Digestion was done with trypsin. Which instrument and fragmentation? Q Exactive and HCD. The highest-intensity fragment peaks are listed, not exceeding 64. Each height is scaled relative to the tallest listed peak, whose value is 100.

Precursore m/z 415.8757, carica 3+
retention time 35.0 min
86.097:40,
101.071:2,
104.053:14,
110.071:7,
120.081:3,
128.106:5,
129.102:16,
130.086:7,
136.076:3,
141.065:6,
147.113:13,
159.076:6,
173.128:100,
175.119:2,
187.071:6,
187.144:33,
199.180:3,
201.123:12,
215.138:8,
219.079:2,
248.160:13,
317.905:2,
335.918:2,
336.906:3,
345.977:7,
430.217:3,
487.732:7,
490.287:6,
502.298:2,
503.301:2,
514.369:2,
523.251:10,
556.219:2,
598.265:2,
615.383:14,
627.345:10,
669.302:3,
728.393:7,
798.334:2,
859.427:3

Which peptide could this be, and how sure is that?
- SIADMTHLETK - 99%

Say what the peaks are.
147.113: y1
248.160: y2
490.287: y4
627.345: y5
728.393: y6
859.427: y7
430.217: y7 2+
487.732: y8 2+
523.251: y9 2+
201.123: b2
129.102: y1-H2O
130.086: y1-NH3
173.128: a2
159.076: internal AD-CO
187.071: internal AD
86.097: imm(L/I)
104.053: imm(M)
110.071: imm(H)

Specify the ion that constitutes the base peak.
The signal at m/z 173.128 is annotated a2: the first 2 residues (SI), charge 1+, minus CO.